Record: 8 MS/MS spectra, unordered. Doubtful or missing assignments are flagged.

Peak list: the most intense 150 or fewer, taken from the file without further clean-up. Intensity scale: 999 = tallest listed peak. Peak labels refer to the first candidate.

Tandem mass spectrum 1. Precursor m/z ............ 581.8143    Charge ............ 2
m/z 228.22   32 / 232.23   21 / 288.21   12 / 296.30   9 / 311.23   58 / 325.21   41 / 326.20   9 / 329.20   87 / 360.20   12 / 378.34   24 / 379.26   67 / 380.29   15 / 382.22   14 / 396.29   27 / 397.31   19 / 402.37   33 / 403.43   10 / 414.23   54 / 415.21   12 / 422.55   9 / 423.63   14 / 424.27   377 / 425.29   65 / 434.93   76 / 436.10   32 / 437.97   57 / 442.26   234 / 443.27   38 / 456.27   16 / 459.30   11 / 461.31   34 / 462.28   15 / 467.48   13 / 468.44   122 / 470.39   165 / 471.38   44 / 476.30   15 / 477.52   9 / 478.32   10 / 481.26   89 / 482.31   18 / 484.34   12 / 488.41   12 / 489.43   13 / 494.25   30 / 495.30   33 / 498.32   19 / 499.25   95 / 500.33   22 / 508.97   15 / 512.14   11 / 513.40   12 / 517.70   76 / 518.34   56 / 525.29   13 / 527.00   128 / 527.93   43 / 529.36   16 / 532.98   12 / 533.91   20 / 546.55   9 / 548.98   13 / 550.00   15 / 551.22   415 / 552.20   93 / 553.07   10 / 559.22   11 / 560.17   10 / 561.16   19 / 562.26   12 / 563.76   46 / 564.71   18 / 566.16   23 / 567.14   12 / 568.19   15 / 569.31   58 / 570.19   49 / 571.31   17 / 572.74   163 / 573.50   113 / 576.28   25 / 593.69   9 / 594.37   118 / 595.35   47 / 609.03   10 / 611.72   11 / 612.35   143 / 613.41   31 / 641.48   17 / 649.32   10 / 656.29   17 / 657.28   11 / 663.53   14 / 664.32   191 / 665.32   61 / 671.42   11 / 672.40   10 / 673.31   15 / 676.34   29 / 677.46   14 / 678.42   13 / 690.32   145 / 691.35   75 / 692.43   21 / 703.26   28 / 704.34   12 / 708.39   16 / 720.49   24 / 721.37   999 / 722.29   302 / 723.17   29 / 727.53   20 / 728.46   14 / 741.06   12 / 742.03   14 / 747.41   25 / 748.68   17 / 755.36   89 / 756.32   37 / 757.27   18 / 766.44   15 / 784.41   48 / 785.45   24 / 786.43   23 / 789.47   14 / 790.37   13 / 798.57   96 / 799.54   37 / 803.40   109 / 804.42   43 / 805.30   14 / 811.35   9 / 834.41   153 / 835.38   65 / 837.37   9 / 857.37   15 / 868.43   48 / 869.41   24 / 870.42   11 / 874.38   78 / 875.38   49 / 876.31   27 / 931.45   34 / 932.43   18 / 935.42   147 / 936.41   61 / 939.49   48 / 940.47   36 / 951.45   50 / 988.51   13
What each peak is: 232.23 y2, 379.26 y3, 551.22 y5, 664.32 y6, 721.37 y7, 834.41 y8, 935.42 y9, 468.44 y9++, 228.22 b3, 329.20 b4, 442.26 b5, 499.25 b6, 612.35 b7, 784.41 b9, 931.45 b10, 311.23 b4-H2O, 424.27 b5-H2O, 481.26 b6-H2O, 594.37 b7-H2O, 414.23 a5, 572.74 p-H2O++, 380.29 y3 isotope, 425.29 b5-H2O isotope, 443.27 b5 isotope, 482.31 b6-H2O isotope, 500.33 b6 isotope, 552.20 y5 isotope, 595.35 b7-H2O isotope, 613.41 b7 isotope, 665.32 y6 isotope, 722.29 y7 isotope, 785.45 b9 isotope, 835.38 y8 isotope, 932.43 b10 isotope, 936.41 y9 isotope
Peptide candidates:
- GAVTIGIN(+0.98)GFGR | firm, 98%

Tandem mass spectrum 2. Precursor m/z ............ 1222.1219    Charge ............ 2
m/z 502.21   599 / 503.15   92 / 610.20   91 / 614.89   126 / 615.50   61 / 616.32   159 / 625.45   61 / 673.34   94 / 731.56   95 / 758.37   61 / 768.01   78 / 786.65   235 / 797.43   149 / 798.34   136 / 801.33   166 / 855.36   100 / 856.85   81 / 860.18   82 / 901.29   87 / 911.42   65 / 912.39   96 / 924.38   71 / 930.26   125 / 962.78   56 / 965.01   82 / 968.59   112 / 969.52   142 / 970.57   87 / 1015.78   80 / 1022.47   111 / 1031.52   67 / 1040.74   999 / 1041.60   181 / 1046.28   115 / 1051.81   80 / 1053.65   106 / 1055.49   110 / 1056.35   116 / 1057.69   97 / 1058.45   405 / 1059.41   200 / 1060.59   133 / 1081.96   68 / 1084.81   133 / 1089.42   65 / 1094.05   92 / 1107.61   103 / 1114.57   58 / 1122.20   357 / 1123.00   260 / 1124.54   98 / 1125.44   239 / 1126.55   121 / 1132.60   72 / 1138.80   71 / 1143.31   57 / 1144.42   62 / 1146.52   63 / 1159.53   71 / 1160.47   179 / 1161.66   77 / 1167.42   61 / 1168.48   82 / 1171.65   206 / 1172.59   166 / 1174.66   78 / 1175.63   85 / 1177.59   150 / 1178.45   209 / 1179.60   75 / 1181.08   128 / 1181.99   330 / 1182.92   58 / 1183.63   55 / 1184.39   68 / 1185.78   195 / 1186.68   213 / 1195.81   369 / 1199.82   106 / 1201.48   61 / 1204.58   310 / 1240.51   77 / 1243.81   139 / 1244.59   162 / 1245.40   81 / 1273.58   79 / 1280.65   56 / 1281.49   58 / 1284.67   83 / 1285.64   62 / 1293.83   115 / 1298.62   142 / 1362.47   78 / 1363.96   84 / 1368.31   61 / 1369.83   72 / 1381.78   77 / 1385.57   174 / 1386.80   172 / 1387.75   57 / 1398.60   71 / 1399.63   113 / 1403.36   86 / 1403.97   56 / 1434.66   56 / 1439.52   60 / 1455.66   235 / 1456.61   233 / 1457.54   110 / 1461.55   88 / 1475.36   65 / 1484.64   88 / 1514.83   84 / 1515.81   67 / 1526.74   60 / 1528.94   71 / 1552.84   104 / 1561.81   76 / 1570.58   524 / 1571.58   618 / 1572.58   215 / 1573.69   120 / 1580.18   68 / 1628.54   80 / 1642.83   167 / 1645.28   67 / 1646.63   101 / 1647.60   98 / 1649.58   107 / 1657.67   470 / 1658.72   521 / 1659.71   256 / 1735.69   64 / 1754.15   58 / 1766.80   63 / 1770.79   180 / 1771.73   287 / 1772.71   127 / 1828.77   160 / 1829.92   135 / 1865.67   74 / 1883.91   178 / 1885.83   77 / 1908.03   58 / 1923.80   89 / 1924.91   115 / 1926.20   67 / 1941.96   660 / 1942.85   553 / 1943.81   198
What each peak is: 502.21 y4, 801.33 y7, 1058.45 y9, 1171.65 y10, 1284.67 y11, 1399.63 y12, 1570.58 y14, 1657.67 y15, 1770.79 y16, 1883.91 y17, 1040.74 y19++, 1122.20 y20++, 673.34 b6, 1159.53 b11, 1385.57 b13, 1514.83 b14, 1642.83 b15, 1828.77 b17, 1941.96 b18, 911.42 y8-H2O, 912.39 y8-NH3, 855.36 b8-H2O, 969.52 b9-H2O, 1924.91 b18-NH3, 758.37 a7, 503.15 y4 isotope, 1059.41 y9 isotope, 1172.59 y10 isotope, 1285.64 y11 isotope, 1515.81 b14 isotope, 1571.58 y14 isotope, 1658.72 y15 isotope, 1829.92 b17 isotope, 1942.85 b18 isotope
Peptide candidates:
- SLYPVLLSNGN(+0.98)LIEQADLPDDR | good, 85%
- SLYPVLLSN(+0.98)GNLIEQADLPDDR | speculative, 10%
The peaks do not settle the modification site.

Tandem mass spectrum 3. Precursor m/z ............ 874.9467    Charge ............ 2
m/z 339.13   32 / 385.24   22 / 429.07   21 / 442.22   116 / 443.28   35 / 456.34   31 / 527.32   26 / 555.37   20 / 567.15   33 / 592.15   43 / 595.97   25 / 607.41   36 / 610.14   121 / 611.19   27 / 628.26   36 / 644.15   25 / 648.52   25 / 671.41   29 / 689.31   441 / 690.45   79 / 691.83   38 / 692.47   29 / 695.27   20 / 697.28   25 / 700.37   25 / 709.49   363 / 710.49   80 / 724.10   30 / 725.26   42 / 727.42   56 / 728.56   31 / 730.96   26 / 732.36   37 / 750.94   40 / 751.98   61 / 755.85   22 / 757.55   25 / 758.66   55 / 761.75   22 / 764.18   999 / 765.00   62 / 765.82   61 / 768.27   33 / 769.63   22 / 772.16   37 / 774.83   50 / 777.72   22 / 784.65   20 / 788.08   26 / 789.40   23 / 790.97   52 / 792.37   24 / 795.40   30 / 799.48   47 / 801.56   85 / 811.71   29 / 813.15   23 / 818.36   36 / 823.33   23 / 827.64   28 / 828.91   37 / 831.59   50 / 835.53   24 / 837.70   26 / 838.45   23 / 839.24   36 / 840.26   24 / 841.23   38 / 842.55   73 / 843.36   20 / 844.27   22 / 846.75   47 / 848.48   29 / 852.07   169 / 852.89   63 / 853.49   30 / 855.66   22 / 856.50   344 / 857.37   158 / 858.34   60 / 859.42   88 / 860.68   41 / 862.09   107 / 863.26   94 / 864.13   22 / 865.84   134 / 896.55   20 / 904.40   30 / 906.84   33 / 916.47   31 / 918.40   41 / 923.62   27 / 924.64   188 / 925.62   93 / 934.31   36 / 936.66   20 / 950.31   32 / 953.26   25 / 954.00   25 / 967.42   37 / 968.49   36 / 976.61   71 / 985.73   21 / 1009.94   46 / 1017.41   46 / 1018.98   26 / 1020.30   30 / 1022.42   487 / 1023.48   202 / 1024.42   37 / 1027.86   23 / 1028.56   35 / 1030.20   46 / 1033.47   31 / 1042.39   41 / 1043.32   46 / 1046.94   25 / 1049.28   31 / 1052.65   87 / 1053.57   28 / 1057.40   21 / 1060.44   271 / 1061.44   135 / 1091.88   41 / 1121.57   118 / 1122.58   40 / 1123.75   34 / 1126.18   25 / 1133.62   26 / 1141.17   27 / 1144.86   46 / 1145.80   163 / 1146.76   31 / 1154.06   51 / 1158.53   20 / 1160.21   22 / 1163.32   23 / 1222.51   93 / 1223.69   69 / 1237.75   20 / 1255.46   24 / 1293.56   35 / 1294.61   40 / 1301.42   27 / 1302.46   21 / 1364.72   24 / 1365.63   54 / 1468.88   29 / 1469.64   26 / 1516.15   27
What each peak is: 592.15 y6, 689.31 y7, 1022.42 y9, 1121.57 y10, 1222.51 y11, 1293.56 y12, 385.24 b4, 527.32 b6, 628.26 b7, 727.42 b8, 1060.44 b10, 610.14 b7-H2O, 856.50 b9-H2O, 865.84 p-H2O++, 690.45 y7 isotope, 728.56 b8 isotope, 1023.48 y9 isotope, 1061.44 b10 isotope, 1122.58 y10 isotope, 1223.69 y11 isotope
Peptide candidates:
- N(+0.98)GLVAATVFWPGSDVSK | firm, 98%

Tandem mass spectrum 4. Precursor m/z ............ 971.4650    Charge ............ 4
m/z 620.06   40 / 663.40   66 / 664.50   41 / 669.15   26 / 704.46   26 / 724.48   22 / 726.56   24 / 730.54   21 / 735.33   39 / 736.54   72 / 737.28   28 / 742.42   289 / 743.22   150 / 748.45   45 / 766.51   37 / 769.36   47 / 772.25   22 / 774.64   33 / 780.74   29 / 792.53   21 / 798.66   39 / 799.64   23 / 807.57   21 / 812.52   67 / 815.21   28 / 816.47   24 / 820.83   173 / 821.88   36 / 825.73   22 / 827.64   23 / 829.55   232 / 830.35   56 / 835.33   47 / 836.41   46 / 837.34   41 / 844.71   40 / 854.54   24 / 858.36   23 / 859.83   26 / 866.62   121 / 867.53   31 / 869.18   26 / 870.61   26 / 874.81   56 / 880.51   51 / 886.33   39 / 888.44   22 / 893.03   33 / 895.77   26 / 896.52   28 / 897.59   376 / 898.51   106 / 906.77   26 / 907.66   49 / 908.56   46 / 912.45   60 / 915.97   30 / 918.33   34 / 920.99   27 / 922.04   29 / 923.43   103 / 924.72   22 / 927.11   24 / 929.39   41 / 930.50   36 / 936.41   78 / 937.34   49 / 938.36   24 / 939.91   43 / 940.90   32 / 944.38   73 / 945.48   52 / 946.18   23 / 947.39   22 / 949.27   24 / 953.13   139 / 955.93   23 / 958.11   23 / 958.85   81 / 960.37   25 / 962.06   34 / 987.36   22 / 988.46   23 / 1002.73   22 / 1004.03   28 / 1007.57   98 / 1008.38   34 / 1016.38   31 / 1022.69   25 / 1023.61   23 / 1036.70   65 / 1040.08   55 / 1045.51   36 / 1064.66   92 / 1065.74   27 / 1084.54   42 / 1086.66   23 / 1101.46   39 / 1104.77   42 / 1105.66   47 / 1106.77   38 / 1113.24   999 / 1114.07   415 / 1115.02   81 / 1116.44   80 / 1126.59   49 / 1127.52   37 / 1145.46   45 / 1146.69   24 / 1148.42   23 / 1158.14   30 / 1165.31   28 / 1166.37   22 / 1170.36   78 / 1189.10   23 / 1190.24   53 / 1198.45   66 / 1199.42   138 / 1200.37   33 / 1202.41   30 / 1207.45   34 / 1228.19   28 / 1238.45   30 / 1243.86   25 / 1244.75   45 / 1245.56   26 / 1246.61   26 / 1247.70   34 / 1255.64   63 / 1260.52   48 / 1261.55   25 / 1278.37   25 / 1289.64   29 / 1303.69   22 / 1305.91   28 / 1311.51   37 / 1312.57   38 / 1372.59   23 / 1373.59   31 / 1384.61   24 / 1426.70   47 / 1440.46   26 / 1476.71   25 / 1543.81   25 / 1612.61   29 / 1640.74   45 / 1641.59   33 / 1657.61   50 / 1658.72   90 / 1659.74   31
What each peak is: 1101.46 y12, 897.59 y18++, 1007.57 y20++, 1064.66 y21++, 1113.24 y22++, 742.42 y22+++, 923.43 y27+++, 766.51 b7, 929.39 b8, 1372.59 b11, 1543.81 b13, 829.55 b14++, 1199.42 b21++
Peptide candidates:
- VSDIHTIYWEQNGNPNGYPVLFVHGGPGGGTNSQNR picked at isotope +1 | fair, 80%

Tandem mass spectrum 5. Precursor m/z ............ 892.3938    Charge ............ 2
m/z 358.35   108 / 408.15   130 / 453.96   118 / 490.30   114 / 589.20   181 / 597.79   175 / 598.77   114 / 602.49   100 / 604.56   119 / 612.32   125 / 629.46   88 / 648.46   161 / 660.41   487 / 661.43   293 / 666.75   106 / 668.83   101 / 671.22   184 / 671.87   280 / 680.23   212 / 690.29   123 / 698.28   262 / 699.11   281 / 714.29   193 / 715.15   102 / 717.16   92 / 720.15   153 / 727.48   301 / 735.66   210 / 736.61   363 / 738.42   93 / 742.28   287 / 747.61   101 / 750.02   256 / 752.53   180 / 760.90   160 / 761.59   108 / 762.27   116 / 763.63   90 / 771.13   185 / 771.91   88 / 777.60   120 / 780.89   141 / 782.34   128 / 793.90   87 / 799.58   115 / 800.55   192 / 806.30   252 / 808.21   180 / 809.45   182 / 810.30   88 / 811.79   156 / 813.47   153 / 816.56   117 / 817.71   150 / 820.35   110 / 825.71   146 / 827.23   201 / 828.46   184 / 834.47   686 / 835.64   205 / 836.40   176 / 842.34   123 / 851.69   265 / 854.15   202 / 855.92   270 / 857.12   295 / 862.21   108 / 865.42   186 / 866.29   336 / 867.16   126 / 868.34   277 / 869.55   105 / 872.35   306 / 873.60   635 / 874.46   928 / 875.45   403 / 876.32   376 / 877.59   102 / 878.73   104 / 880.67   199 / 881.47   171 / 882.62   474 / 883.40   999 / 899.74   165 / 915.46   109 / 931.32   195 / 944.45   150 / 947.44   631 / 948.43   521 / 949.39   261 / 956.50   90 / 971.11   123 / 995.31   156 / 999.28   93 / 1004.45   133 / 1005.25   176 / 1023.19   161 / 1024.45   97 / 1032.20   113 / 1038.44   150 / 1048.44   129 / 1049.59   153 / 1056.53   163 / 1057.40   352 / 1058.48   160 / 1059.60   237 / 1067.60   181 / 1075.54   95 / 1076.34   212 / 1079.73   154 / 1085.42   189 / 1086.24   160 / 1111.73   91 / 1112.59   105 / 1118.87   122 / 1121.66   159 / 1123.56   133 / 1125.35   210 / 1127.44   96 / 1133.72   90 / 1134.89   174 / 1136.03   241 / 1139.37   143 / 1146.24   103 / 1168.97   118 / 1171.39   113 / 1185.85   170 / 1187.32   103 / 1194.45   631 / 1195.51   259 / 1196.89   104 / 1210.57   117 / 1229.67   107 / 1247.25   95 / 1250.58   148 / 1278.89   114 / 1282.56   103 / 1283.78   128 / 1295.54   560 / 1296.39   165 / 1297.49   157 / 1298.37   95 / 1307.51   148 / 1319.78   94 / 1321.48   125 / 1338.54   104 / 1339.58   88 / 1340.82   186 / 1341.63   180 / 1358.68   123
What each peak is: 698.28 y6, 813.47 y7, 1057.40 y9, 1194.45 y10, 1295.54 y11, 834.47 y15++, 589.20 b6, 1085.42 b10, 882.62 p-H2O++, 1058.48 y9 isotope, 1086.24 b10 isotope, 1195.51 y10 isotope
Peptide candidates:
- DGLMATHDEDTGAFFR picked at isotope +1 | firm, 98%

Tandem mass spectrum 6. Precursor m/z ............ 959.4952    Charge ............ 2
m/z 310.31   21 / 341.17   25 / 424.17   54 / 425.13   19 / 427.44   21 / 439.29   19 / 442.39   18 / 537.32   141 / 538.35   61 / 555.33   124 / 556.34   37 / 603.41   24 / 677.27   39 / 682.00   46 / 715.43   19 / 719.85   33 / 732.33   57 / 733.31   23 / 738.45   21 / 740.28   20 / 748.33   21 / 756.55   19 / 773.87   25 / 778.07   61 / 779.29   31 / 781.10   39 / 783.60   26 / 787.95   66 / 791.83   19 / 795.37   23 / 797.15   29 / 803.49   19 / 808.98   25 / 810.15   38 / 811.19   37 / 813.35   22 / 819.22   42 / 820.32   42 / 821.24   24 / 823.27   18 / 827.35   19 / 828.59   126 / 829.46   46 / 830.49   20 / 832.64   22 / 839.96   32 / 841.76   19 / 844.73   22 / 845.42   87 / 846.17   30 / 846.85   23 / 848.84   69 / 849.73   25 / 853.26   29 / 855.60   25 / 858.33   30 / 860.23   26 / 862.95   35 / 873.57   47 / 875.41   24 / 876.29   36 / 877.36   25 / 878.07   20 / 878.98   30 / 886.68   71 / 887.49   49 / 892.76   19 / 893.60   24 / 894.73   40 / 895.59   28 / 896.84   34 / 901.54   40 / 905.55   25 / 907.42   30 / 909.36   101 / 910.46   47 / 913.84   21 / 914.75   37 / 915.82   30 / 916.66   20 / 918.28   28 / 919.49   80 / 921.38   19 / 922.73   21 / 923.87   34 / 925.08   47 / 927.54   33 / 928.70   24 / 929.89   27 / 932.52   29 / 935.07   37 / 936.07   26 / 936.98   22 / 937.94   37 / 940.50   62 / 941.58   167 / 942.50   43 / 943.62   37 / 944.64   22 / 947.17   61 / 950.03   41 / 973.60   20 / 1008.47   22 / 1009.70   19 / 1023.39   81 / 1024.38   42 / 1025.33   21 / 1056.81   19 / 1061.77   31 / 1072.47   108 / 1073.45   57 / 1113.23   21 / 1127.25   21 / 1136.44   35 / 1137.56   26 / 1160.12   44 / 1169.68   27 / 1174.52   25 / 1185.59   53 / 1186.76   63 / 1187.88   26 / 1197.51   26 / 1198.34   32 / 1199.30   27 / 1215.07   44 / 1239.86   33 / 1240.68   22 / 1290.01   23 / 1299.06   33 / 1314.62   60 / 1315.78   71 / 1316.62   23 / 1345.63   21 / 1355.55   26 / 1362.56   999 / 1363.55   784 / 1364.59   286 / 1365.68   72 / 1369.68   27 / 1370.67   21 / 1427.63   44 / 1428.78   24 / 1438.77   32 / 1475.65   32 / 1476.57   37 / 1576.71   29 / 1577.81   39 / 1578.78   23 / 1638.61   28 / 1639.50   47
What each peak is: 909.36 y7, 1023.39 y8, 1136.44 y9, 1362.56 y11, 1475.65 y12, 1576.71 y13, 845.42 y14++, 341.17 b3, 555.33 b5, 1008.47 b9, 424.17 b4-H2O, 537.32 b5-H2O, 556.34 b5 isotope, 910.46 y7 isotope, 1024.38 y8 isotope, 1137.56 y9 isotope, 1363.55 y11 isotope, 1476.57 y12 isotope
Peptide candidates:
- VQITIPELNPEMDVYR picked at isotope +1 | firm, 99%

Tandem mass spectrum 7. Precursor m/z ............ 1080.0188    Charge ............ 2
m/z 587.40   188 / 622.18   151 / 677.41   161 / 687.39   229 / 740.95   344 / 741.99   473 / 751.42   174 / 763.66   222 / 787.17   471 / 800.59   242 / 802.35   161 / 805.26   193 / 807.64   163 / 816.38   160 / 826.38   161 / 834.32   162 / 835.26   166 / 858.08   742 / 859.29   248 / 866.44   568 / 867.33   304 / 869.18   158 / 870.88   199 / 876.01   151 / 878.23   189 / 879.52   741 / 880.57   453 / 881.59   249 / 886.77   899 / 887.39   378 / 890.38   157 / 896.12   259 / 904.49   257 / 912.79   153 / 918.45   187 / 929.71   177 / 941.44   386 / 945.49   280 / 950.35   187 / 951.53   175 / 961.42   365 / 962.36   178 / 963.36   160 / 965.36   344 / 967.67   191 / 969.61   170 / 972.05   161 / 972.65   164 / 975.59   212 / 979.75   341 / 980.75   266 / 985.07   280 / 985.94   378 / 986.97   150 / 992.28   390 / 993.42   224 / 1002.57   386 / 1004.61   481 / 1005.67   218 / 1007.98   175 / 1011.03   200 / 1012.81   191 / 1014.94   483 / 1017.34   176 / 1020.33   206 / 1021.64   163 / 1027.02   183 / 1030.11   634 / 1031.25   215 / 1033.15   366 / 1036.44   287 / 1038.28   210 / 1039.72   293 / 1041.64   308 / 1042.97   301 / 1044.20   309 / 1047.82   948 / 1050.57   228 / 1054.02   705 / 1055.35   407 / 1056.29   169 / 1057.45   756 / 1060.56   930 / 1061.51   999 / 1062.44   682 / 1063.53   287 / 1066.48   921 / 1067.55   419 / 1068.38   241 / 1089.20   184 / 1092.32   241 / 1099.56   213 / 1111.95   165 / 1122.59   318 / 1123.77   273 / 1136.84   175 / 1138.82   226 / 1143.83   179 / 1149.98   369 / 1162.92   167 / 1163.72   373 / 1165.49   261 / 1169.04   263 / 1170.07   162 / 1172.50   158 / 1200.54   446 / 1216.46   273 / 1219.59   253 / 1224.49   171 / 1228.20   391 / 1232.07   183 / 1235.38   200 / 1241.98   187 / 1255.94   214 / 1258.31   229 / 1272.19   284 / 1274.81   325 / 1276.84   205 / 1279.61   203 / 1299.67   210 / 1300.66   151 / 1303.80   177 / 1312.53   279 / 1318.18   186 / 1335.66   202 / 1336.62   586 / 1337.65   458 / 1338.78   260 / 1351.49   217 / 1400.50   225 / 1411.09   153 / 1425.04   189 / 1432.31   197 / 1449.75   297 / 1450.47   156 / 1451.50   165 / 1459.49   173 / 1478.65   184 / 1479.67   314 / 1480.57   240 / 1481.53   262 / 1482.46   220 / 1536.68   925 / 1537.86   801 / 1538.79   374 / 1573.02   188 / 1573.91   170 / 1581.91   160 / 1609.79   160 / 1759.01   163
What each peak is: 751.42 y7, 866.44 y8, 965.36 y9, 1066.48 y10, 1165.49 y11, 1279.61 y12, 1336.62 y13, 1449.75 y14, 1536.68 y15, 622.18 b6, 879.52 b9, 805.26 b8-NH3, 867.33 y8 isotope, 880.57 b9 isotope, 1067.55 y10 isotope, 1337.65 y13 isotope, 1537.86 y15 isotope
Peptide candidates:
- TSYGNVSLGNVTVDM(+15.99)AIGGMR picked at isotope +1 | fair, 80%
- TSYGNVSLGNVTVDMAIGGM(+15.99)R picked at isotope +1 | speculative, 10%
The peaks do not settle the modification site.

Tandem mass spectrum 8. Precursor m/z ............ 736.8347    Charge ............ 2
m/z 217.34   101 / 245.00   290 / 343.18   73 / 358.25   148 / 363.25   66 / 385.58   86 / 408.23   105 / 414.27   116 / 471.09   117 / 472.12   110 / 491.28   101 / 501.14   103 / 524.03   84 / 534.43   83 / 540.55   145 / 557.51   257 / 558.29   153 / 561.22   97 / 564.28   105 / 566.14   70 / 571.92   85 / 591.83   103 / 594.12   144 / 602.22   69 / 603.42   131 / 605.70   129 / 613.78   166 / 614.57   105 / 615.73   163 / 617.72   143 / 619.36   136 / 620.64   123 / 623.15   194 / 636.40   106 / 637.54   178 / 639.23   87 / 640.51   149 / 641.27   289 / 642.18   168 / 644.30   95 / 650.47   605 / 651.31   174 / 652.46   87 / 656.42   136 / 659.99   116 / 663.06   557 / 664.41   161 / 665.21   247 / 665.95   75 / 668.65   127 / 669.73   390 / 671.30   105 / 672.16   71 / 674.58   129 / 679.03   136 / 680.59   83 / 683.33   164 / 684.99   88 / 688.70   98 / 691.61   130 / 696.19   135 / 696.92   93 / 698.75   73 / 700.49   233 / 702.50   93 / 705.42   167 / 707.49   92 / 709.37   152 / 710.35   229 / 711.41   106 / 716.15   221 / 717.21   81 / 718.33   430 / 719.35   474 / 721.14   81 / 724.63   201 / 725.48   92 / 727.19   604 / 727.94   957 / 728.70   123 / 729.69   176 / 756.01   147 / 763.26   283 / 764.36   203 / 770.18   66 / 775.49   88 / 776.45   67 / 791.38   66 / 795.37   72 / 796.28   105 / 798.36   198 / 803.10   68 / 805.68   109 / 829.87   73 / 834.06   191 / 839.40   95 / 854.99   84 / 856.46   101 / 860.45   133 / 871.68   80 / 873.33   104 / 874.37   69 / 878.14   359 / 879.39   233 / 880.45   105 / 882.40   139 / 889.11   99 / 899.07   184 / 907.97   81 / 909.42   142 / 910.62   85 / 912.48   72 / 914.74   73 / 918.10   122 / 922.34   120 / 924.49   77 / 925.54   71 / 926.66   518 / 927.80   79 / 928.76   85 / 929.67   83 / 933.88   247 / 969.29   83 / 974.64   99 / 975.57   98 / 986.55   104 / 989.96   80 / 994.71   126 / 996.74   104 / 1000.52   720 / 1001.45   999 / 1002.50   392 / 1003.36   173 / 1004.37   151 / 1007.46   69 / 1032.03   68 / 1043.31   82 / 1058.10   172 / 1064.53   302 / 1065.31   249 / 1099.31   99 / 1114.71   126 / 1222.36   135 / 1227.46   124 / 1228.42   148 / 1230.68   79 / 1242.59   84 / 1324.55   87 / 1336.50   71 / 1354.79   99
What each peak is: 363.25 y3, 491.28 y4, 763.26 y7, 878.14 y8, 1064.53 y9, 1227.46 y10, 1324.55 y11, 663.06 y11++, 245.00 b2, 408.23 b3, 594.12 b4, 709.37 b5, 796.28 b6, 566.14 a4, 727.19 p-H2O++
Peptide candidates:
- FPYWDSANQSTR picked at isotope +1 | firm, 99%

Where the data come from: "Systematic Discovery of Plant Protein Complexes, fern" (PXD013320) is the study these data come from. The sample comes from Ceratopteris richardii. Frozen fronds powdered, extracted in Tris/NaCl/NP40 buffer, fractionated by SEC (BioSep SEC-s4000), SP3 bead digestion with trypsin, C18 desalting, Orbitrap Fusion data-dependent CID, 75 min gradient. The proteins were cleaved with trypsin. The instrument was Orbitrap Fusion. Fragment tolerance: 0.5 m/z.